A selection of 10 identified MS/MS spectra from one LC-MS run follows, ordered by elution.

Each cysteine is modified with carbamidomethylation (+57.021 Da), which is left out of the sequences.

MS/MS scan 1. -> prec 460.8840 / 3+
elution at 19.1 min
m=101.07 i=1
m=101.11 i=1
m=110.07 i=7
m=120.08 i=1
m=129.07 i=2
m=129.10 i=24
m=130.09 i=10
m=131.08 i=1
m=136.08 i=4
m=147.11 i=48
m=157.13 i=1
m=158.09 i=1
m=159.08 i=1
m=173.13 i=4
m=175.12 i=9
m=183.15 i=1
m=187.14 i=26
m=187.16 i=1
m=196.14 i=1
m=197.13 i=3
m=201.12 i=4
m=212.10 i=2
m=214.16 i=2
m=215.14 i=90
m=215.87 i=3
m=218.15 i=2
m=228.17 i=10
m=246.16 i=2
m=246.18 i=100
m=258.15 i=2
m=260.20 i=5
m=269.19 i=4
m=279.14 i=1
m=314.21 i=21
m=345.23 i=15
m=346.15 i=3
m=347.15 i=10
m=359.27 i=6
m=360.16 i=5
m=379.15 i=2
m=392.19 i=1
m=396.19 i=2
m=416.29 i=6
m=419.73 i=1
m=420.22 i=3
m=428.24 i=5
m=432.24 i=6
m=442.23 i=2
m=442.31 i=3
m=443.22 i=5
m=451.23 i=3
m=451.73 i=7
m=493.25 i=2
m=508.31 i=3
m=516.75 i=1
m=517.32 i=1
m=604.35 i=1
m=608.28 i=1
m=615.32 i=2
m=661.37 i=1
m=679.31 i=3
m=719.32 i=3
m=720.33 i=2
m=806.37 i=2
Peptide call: HPNPGSAYHGTSR, probability 0.90
Bond coverage: 6 of 12
Ion assignments: 110.07: Imm-H, 136.08: Imm-Y, 158.09: y1-NH3, 175.12: y1, 279.14: y5(2+), 396.19: y7(2+), 420.22: y4, 516.75: y10(2+), 720.33: y6, 806.37: b8-H2O

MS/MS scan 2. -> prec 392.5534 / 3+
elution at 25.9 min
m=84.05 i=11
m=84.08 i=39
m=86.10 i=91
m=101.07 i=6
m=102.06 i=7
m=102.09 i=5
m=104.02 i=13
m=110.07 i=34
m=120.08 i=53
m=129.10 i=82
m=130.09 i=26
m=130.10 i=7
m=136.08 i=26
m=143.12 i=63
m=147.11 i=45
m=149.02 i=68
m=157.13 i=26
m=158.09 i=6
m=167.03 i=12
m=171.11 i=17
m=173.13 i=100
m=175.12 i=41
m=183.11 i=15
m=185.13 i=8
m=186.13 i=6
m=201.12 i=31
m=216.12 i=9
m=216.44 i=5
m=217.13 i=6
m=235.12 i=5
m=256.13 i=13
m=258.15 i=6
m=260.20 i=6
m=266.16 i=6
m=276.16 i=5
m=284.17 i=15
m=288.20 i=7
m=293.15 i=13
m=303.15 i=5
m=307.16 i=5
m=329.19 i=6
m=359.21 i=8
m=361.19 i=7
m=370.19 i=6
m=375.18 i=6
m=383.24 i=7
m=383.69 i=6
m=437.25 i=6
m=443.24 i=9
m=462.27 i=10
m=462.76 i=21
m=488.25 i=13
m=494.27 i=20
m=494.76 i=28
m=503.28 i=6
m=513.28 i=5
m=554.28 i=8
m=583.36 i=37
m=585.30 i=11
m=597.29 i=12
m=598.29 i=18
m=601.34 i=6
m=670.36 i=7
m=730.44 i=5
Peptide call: AVQM[+15.9949]IKDNLK, probability 0.90
Bond coverage: 3 of 9
Ion assignments: 84.05: Imm-Q-NH3, 84.08: Imm-K-NH3, 86.10: Imm-L/I, 101.07: Imm-Q, 129.10: y1-H2O, 130.09: y1-NH3, 143.12: a2, 147.11: y1, 171.11: b2, 260.20: y2, 488.25: internal-VQM[+15.9949]I, 494.27: y8-H2O(2+), 494.76: y8-NH3(2+), 503.28: y8(2+), 670.36: b6-NH3

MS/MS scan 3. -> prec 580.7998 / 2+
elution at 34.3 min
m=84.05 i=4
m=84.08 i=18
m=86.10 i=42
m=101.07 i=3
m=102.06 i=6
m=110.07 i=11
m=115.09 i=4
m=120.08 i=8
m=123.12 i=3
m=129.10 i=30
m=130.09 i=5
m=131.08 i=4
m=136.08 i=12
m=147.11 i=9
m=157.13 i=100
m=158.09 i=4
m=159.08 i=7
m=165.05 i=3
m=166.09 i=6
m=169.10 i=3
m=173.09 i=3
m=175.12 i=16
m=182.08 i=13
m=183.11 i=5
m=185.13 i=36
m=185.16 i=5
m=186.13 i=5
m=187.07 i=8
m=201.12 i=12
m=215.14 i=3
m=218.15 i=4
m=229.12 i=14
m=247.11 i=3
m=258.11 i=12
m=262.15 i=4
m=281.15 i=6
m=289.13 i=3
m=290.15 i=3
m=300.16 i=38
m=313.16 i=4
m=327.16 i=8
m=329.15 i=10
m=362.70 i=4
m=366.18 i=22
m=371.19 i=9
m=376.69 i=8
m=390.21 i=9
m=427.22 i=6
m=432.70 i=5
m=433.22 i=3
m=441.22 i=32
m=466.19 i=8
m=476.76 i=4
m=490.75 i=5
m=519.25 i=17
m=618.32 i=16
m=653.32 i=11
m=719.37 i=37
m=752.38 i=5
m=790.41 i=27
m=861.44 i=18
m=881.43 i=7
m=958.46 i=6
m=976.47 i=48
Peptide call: AIDAATVEQSR, probability 0.99
Bond coverage: 9 of 10
Ion assignments: 84.05: Imm-E-H2O, 86.10: Imm-L/I, 101.07: Imm-Q, 102.06: Imm-E, 157.13: a2, 158.09: y1-NH3, 159.08: internal-DA-CO, 173.09: internal-AT, 175.12: y1, 183.11: internal-TV-H2O, 185.13: b2, 187.07: internal-DA, 201.12: internal-TV, 229.12: internal-ID, 258.11: internal-EQ, 262.15: y2, 300.16: b3, 371.19: b4, 390.21: y3, 519.25: y4, 618.32: y5, 719.37: y6, 790.41: y7, 861.44: y8, 881.43: b9-H2O, 958.46: y9-H2O, 976.47: y9

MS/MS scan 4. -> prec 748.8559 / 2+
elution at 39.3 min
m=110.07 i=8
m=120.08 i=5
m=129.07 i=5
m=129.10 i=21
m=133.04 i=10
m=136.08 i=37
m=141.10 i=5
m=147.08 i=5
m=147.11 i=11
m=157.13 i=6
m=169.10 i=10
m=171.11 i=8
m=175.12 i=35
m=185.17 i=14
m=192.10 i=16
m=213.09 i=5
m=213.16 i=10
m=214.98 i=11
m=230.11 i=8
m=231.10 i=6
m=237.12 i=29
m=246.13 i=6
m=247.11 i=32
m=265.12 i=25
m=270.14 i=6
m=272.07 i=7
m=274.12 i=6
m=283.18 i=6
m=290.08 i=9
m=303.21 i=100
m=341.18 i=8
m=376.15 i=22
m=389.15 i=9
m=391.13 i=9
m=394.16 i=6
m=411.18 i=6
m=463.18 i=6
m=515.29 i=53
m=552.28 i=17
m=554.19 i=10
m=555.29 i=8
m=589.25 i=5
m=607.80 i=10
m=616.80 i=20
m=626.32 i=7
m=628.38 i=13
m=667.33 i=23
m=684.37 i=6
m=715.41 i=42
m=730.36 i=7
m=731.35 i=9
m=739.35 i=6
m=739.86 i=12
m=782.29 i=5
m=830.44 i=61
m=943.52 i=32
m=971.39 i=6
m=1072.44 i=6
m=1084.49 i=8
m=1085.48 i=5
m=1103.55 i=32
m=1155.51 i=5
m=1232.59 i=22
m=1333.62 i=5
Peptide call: YTECLDSLPDKR, probability 0.99
Bond coverage: 10 of 11
Ion assignments: 133.04: Imm-C(cam), 136.08: Imm-Y, 175.12: y1, 213.09: internal-PD, 231.10: internal-TE, 237.12: a2, 246.13: internal-CL-CO, 247.11: b2-H2O, 265.12: b2, 272.07: internal-EC-H2O, 274.12: internal-CL, 290.08: internal-EC, 303.21: y2, 341.18: internal-PDK, 376.15: b3-H2O, 389.15: internal-CLD, 391.13: internal-TEC, 394.16: b3, 515.29: y4, 552.28: y9(2+), 554.19: b4, 607.80: y10-H2O(2+), 616.80: y10(2+), 628.38: y5, 667.33: y11(2+), 715.41: y6, 739.86: parent-H2O(2+), 830.44: y7, 943.52: y8, 1103.55: y9, 1232.59: y10

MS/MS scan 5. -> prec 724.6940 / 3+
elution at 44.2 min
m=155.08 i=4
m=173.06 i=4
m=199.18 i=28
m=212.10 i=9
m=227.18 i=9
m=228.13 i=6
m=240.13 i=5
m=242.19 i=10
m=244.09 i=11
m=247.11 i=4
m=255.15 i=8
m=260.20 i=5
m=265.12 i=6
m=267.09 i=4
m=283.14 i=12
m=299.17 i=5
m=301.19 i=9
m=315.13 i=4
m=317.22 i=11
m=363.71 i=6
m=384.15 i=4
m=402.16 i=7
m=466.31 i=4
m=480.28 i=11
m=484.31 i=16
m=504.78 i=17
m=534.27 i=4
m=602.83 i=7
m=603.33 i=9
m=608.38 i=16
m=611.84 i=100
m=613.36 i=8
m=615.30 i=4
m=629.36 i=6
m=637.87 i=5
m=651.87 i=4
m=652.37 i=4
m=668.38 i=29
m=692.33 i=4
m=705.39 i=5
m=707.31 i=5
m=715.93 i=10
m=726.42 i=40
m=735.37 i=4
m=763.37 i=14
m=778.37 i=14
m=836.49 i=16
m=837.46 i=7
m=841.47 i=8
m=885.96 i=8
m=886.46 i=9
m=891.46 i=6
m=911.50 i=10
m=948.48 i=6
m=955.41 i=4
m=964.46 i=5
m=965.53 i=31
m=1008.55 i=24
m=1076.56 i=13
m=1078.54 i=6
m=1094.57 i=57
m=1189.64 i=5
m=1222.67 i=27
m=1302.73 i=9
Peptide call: DGAASPPPAGNSAAPGGAPPAGGSIK, probability 0.90
Bond coverage: 9 of 25
Ion assignments: 173.06: b2, 242.19: y2-H2O, 244.09: b3, 260.20: y2, 315.13: b4, 363.71: y8(2+), 384.15: b5-H2O, 402.16: b5, 504.78: y12(2+), 629.36: y7, 726.42: y8, 885.96: y21(2+), 886.46: y21(2+) M+1, 911.50: y11, 1008.55: y12
Probably co-isolated: LLKEEIDKYGIK (2+), giving 227.18: b2, 317.22: y3, 480.28: y4, 484.31: b4, 608.38: y5, 613.36: b5, 836.49: y7, 841.47: b7, 965.53: y8, 1094.57: y9, 1189.64: b10, 1222.67: y10, 1302.73: b11

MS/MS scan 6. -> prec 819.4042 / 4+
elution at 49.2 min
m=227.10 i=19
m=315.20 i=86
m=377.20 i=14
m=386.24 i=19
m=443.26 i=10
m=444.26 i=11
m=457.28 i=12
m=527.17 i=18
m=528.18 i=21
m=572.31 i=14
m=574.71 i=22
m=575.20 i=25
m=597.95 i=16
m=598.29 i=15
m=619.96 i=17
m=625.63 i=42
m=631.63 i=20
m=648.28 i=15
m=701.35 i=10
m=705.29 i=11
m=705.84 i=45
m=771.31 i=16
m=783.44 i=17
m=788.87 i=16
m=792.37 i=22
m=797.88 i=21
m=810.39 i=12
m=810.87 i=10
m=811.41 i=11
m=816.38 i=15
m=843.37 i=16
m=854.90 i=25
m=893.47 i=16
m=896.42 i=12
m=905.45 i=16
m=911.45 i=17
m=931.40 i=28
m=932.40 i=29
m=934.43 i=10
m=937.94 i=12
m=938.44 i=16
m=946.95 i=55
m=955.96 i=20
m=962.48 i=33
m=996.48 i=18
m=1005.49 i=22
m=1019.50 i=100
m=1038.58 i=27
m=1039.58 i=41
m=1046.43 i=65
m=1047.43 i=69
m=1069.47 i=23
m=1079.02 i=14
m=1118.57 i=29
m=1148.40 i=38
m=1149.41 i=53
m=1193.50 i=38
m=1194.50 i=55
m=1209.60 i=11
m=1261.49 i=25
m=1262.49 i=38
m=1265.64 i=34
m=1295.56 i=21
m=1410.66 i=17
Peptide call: RTSVQGQTGAHATDPSNTTVFVGGINDSVTEK, probability 0.90
Bond coverage: 10 of 31
Ion assignments: 377.20: y3, 705.84: b14(2+), 788.87: b16-H2O(2+), 792.37: y7, 797.88: b16(2+), 854.90: b17(2+), 896.42: b18-H2O(2+), 946.95: b19-H2O(2+), 955.96: b19(2+), 962.48: y9, 996.48: b20-H2O(2+), 1005.49: b20(2+), 1019.50: y10, 1079.02: b21(2+), 1118.57: y11, 1265.64: y12, 1410.66: b14
Probably co-isolated: KPEADDDM[+15.9949]DDLFDDDEDAAPAK (3+), giving 315.20: y3, 386.24: y4, 457.28: y5, 572.31: y6, 701.35: y7, 771.31: b7, 816.38: y8, 931.40: y9, 1046.43: y10, 1148.40: b10, 1193.50: y11, 1261.49: b11

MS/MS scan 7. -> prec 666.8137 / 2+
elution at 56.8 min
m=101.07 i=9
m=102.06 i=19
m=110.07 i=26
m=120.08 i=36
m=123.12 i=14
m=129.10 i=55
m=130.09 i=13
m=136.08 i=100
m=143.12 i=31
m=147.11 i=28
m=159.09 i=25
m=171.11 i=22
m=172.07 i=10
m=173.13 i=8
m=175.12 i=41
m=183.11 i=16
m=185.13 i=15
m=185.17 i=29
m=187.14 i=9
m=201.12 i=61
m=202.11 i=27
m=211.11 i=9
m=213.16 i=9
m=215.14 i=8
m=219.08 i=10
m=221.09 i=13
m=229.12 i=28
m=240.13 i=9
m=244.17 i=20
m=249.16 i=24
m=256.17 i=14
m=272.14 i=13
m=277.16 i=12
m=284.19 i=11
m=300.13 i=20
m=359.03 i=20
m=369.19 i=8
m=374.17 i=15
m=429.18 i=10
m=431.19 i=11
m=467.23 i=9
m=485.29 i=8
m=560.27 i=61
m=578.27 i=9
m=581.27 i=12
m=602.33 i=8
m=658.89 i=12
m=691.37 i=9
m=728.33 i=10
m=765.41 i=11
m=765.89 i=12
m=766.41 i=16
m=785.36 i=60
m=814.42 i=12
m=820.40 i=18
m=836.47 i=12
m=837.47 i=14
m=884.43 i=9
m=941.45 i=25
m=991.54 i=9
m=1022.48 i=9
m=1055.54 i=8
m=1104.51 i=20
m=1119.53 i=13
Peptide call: EVYGVGFYQDR, probability 0.99
Bond coverage: 7 of 10
Ion assignments: 101.07: Imm-Q, 102.06: a1, 120.08: Imm-F, 136.08: Imm-Y, 175.12: y1, 201.12: a2, 211.11: b2-H2O, 229.12: b2, 374.17: b3-H2O, 431.19: b4-H2O, 467.23: internal-VGFY, 581.27: y4, 728.33: y5, 785.36: y6, 884.43: y7, 941.45: y8, 1104.51: y9

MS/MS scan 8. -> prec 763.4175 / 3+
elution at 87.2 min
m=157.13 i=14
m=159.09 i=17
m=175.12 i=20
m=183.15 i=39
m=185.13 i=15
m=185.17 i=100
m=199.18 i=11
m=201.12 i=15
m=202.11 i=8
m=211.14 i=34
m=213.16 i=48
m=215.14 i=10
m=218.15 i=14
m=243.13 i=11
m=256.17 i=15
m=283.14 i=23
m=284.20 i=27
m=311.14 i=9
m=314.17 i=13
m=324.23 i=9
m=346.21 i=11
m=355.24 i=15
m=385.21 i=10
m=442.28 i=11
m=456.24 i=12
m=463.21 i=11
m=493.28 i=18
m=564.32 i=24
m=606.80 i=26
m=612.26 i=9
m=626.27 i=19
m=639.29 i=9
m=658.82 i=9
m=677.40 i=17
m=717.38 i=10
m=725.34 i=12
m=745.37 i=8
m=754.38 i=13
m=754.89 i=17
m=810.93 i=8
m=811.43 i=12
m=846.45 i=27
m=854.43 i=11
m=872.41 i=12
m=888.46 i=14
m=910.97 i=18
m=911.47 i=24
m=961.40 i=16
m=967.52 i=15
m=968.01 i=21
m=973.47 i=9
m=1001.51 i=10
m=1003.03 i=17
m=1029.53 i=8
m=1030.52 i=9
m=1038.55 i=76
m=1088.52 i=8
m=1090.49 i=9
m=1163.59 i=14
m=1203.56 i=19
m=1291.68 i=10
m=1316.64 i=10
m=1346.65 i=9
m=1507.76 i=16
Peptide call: VIAALEALSEKEEDLLAFQAK, probability 0.99
Bond coverage: 14 of 20
Ion assignments: 157.13: internal-IA-CO, 185.13: internal-IA, 185.17: a2, 201.12: y2-NH3, 213.16: b2, 215.14: internal-LE-CO, 218.15: y2, 243.13: internal-LE, 256.17: internal-IAA, 284.20: b3, 314.17: internal-ALE, 346.21: y3, 355.24: b4, 385.21: internal-AALE, 493.28: y4, 564.32: y5, 677.40: y6, 745.37: y13-H2O(2+), 754.38: y13(2+), 754.89: y13(2+) M+1, 810.93: y14(2+), 811.43: y14(2+) M+1, 846.45: y15(2+), 910.97: y16(2+), 911.47: y16(2+) M+1, 967.52: y17(2+), 1003.03: y18(2+), 1029.53: y19-H2O(2+), 1038.55: y19(2+), 1163.59: y10, 1291.68: y11, 1507.76: y13

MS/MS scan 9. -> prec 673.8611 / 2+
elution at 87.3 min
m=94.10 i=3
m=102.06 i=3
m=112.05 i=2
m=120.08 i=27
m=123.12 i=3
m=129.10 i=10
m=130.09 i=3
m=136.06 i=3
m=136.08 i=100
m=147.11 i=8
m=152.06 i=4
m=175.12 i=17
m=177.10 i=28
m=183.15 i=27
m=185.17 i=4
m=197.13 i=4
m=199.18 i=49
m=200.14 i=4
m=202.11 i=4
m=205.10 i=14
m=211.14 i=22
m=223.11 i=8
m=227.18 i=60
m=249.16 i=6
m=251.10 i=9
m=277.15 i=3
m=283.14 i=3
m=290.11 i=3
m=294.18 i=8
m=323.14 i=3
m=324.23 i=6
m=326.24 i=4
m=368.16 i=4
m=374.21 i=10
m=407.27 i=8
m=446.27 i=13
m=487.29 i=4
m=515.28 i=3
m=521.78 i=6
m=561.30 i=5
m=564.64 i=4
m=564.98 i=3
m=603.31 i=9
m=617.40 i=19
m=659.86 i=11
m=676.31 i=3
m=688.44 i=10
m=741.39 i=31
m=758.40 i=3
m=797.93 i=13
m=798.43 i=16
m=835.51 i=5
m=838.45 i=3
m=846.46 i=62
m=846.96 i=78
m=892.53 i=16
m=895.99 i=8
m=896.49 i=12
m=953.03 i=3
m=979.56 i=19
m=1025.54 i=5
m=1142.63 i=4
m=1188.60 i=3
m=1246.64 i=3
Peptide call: GFYSGFAPILFK, probability 0.99
Bond coverage: 9 of 11
Ion assignments: 120.08: Imm-F, 129.10: y1-H2O, 130.09: y1-NH3, 136.08: Imm-Y, 147.11: y1, 177.10: a2, 205.10: b2, 277.15: y2-NH3, 294.18: y2, 324.23: internal-PIL, 368.16: b3, 407.27: y3, 617.40: y5, 688.44: y6, 835.51: y7, 892.53: y8, 979.56: y9, 1142.63: y10

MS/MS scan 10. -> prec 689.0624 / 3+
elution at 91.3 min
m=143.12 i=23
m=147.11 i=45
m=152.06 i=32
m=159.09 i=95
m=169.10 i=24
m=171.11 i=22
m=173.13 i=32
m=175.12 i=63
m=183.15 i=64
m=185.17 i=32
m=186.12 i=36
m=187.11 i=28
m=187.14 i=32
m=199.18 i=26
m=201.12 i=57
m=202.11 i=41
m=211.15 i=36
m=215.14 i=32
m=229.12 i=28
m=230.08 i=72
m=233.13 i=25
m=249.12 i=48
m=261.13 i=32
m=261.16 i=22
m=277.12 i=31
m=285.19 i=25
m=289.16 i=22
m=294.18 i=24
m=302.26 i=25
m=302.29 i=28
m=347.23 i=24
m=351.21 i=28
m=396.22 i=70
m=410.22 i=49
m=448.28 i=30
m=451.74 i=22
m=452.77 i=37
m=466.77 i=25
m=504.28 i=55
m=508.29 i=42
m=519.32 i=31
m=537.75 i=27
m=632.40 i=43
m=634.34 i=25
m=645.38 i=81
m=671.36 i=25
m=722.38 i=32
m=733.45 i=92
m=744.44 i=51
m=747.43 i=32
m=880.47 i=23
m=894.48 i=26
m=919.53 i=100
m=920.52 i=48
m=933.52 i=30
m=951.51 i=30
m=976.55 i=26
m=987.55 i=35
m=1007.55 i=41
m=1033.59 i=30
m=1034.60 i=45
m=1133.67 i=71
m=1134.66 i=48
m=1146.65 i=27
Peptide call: LPGDKPNPLTLWTLATSLK, probability 0.99
Bond coverage: 13 of 18
Ion assignments: 147.11: y1, 159.09: Imm-W, 183.15: a2, 211.15: b2, 347.23: y3, 410.22: b8(2+), 448.28: y4, 466.77: b9(2+), 508.29: b10-H2O(2+), 519.32: y5, 632.40: y6, 722.38: b7, 733.45: y7, 894.48: b17-H2O(2+), 919.53: y8, 976.55: y18(2+), 1033.59: b10, 1133.67: y10, 1146.65: b11

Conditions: Species: Ectocarpus siliculosus. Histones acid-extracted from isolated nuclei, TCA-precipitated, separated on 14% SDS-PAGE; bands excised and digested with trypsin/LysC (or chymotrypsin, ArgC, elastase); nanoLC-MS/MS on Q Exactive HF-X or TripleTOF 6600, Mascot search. Sample details: strain: Ec32; material: histones from isolated nuclei; extract: acid-extracted histones, SDS-PAGE gel band, protease digest. Proteins were cut into peptides with trypsin. Note that the data were acquired on Q Exactive HF-X with HCD fragmentation.